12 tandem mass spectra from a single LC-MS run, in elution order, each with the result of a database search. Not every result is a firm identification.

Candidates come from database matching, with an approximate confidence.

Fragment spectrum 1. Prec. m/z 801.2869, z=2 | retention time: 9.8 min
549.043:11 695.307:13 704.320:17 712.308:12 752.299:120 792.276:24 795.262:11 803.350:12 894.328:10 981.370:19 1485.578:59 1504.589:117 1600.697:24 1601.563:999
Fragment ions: y8 = 894.328; y9 = 981.370; b7 = 795.262; precursor-H3PO4(2+) = 752.299; precursor-H2O(2+) = 792.276; precursor = 1601.563
Candidate: HNS[Phospho]TTSSTSSGGY[Phospho]R 20%; alternatively HNST[Phospho]TSSTSSGGY[Phospho]R 10%; alternatively HNSTT[Phospho]SSTSSGGY[Phospho]R 10%
Too few site-determining ions to place the modification firmly.
Observed mass: 1600.559 Da

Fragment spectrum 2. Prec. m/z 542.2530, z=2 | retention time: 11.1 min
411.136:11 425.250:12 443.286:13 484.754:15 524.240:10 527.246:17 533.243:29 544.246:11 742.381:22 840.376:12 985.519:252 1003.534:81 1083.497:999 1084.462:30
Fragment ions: y8 = 840.376; y4-NH3 = 425.250; y8-H3PO4 = 742.381; b6-H3PO4 = 544.246; precursor-H2O(2+) = 533.243; precursor = 1083.497
Candidate: SRSGSS[Phospho]PGLR 30%; alternatively SRS[Phospho]GSSPGLR 20%; alternatively SRSGS[Phospho]SPGLR 10%
Too few site-determining ions to place the modification firmly.
Observed mass: 1082.491 Da

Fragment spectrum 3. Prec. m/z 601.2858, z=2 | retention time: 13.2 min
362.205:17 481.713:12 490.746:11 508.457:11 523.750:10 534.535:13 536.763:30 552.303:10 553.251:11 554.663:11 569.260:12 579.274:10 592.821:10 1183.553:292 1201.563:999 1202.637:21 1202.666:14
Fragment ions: y4 = 362.205; y9(2+) = 536.763; precursor-H3PO4(2+) = 552.303; precursor = 1201.563
Candidate: EIRPTY[Phospho]AGSK 50%; alternatively EIRPT[Phospho]YAGSK 10%
Too few site-determining ions to place the modification firmly.
Observed mass: 1200.557 Da

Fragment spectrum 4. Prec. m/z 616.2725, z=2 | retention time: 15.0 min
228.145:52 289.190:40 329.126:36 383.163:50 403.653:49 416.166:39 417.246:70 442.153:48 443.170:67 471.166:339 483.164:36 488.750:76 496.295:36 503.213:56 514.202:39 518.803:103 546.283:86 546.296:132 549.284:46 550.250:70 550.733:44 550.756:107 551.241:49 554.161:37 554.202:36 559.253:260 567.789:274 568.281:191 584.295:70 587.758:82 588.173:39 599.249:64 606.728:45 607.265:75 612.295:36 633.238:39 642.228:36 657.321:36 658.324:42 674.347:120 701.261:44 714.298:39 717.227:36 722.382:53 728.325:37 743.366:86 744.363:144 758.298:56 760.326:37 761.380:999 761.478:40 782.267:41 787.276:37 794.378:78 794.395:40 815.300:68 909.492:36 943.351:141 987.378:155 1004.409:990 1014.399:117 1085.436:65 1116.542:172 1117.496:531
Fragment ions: y3 = 289.190; y4 = 417.246; y5 = 546.283; y6 = 674.347; y7 = 761.380; y8 = 1004.409; y9 = 1117.496; y9(2+) = 559.253; y10(2+) = 587.758; b4 = 471.166; b7 = 815.300; b8 = 943.351; b9 = 1014.399; b10 = 1085.436; y6-NH3 = 657.321; y7-H2O = 743.366; y7-NH3 = 744.363; y8-NH3 = 987.378; y9-H2O(2+) = 550.250; y9-NH3(2+) = 550.733; a4 = 443.170; precursor-H2O(2+) = 607.265; internal Y[Phospho]SQE = 588.173
Candidate: GGLY[Phospho]SQEQAAK 99%
Theoretical neutral mass: 1230.5282 Da
Bond coverage: 10 of 10
Observed mass: 1230.530 Da

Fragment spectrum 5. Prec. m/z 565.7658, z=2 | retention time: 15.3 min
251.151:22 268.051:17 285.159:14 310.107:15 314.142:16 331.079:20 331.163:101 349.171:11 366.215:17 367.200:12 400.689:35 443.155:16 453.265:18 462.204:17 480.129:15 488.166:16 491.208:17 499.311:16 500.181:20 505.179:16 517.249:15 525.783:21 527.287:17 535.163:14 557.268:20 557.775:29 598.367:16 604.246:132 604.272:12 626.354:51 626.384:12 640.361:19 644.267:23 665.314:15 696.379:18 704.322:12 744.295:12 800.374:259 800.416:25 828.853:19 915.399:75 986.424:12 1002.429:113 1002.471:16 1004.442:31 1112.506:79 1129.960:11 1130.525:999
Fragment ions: y3 = 505.179; y4 = 604.246; y6 = 800.374; y6(2+) = 400.689; y7 = 915.399; y8 = 1002.429; b3 = 331.163; b5 = 527.287; b6 = 626.354; precursor = 1130.525
Candidate: KSDPVVSY[Phospho]R 99%
Theoretical neutral mass: 1129.5169 Da
Bond coverage: 5 of 8
Observed mass: 1129.517 Da

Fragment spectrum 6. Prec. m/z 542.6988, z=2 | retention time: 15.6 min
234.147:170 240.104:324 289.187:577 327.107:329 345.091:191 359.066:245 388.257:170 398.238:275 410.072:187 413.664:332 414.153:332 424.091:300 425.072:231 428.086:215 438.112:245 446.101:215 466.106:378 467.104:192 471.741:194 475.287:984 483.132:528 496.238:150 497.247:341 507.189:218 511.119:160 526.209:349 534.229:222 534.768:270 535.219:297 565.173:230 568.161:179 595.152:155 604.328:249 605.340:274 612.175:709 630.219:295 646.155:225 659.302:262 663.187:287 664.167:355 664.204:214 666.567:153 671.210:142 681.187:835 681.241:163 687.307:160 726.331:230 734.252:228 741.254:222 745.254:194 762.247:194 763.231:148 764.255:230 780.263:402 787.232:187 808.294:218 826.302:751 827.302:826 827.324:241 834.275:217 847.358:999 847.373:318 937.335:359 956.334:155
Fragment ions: y2 = 234.147; y4 = 496.238; y5 = 659.302; y6 = 826.302; y6-H2O = 808.294; y7-H2O = 937.335
Candidate: EES[Phospho]YDFSK 50%; alternatively EESY[Phospho]DFSK 40%
Too few site-determining ions to place the modification firmly.
Observed mass: 1083.383 Da

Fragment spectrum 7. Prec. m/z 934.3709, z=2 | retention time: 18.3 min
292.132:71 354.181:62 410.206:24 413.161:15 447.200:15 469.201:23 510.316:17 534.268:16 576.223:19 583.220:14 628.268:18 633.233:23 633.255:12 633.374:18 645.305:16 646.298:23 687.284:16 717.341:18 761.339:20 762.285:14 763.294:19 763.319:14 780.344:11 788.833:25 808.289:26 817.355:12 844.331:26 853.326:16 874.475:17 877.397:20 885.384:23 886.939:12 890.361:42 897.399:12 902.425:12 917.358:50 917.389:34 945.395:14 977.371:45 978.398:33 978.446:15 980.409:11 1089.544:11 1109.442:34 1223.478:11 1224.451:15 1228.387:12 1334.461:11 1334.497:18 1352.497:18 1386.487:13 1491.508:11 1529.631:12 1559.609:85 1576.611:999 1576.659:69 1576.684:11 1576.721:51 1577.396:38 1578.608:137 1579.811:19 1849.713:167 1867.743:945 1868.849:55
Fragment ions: y4 = 576.223; y5 = 633.233; y6 = 762.285; y8 = 977.371; y13 = 1576.611; b2 = 292.132; b5 = 645.305; b8 = 978.398; y11-NH3 = 1334.461; y13-NH3 = 1559.609; y14-NH3(2+) = 844.331; b5-NH3 = 628.268; precursor-H3PO4(2+) = 885.384; precursor = 1867.743; internal QPQ = 354.181
Candidate: YQPQQDMSQEGY[Phospho]GTR 80%; alternatively YQPQQDMSQEGYGT[Phospho]R 15%
Too few site-determining ions to place the modification firmly.
Observed mass: 1866.727 Da

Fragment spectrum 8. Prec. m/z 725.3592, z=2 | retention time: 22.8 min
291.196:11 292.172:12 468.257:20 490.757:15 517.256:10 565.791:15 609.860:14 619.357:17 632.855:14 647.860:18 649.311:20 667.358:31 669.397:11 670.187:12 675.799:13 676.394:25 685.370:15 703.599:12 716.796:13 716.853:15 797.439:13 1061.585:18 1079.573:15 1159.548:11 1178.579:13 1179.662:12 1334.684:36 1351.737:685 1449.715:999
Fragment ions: y11 = 1178.579; y12 = 1334.684; b4 = 468.257; b10 = 1159.548; y7-H3PO4 = 669.397; y8-H3PO4 = 797.439; b10-H3PO4 = 1061.585; precursor-NH3(2+) = 716.853; precursor = 1449.715
Candidate: DRPVSQPS[Phospho]LVGSK 40%; alternatively DRPVS[Phospho]QPSLVGSK 40%; alternatively DRPVSQPSLVGS[Phospho]K 10%
Too few site-determining ions to place the modification firmly.
Observed mass: 1448.704 Da

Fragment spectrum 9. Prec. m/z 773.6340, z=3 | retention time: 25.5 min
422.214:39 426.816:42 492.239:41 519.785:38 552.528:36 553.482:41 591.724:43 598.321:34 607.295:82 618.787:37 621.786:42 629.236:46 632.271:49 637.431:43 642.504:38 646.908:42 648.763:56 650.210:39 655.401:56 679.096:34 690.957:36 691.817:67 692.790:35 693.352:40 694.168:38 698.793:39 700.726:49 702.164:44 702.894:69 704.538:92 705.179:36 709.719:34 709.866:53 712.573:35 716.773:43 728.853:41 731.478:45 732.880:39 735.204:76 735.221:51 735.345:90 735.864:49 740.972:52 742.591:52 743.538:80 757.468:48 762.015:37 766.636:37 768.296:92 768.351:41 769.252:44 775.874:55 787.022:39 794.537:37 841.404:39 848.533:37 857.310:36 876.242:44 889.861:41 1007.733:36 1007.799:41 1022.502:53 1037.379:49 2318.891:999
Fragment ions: y5 = 607.295; y6 = 735.345; y9 = 1022.502; y4-H2O = 492.239; precursor-H3PO4(3+) = 740.972; precursor = 2318.891
Candidate: YGGDSDHPS[Phospho]DGETSVQPMMTK 30%; alternatively YGGDS[Phospho]DHPSDGETSVQPMMTK 15%; alternatively YGGDSDHPSDGETS[Phospho]VQPMMTK 10%
Too few site-determining ions to place the modification firmly.
Observed mass: 2317.880 Da

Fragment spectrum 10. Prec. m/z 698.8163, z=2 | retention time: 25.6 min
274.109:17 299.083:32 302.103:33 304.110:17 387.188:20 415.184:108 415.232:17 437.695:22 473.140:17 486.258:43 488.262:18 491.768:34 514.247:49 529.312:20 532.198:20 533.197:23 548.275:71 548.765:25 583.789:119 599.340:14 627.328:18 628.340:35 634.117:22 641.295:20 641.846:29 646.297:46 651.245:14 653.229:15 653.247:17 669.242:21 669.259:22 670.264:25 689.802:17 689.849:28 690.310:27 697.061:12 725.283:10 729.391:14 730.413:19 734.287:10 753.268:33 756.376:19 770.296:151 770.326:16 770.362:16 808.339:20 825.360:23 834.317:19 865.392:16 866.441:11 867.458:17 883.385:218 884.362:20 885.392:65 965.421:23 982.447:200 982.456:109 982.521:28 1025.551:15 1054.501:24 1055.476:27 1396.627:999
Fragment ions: y3 = 532.198; y4 = 669.259; y5 = 770.296; y6 = 883.385; y7 = 982.447; y8(2+) = 548.275; y9(2+) = 583.789; y10(2+) = 641.295; b3 = 302.103; b4 = 415.184; b5 = 514.247; b6 = 627.328; y4-H2O = 651.245; y5-NH3 = 753.268; y7-NH3 = 965.421; a4 = 387.188; a5 = 486.258; a6 = 599.340; precursor-H2O(2+) = 689.802; precursor-NH3(2+) = 690.310; precursor = 1396.627
Candidate: DDALVITHY[Phospho]NR 99%
Theoretical neutral mass: 1395.6184 Da
Bond coverage: 8 of 10
Observed mass: 1395.618 Da

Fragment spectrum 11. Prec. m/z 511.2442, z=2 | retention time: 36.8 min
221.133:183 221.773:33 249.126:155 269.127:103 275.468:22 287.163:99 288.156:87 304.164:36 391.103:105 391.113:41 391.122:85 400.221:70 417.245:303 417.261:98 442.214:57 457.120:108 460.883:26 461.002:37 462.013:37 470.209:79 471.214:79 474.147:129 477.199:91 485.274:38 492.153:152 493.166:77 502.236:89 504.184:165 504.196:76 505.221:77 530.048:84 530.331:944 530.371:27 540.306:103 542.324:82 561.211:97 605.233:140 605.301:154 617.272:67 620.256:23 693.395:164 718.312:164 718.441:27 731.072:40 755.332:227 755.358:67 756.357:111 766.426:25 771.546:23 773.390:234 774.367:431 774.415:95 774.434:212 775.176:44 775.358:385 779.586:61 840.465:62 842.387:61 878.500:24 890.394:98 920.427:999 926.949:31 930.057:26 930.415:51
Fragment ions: y2 = 304.164; y3 = 417.245; y4 = 530.331; y6 = 920.427; b2 = 249.126; b3 = 492.153; b4 = 605.233; b5 = 718.312; y3-NH3 = 400.221; y5-H2O = 755.358; b3-H2O = 474.147; precursor-H2O(2+) = 502.236; internal FY[Phospho] = 391.103; internal FY[Phospho]II = 617.272
Candidate: TFY[Phospho]IIER 98%
Theoretical neutral mass: 1020.4681 Da
Bond coverage: 5 of 6
Observed mass: 1020.474 Da

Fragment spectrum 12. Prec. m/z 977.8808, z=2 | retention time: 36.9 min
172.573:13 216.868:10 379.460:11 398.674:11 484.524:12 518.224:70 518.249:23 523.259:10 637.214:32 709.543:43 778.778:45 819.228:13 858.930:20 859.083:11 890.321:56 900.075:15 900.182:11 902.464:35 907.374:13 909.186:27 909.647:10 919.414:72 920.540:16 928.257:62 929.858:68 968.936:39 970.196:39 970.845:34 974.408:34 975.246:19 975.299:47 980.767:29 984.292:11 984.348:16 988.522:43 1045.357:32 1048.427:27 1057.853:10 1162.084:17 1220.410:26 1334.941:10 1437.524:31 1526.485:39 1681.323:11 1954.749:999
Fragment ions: y7 = 907.374; y10 = 1437.524; b5 = 518.224; precursor = 1954.749
Candidate: SGMIEY[Phospho]WTGPPHEY[Phospho]K 55%
Observed mass: 1953.747 Da

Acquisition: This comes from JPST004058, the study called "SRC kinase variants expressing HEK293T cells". Source organism: Homo sapiens. Sample conditions: strain: HEK293T; material: cell lysate; extract: TiO2 phosphopeptide enrichment. Digested with trypsin.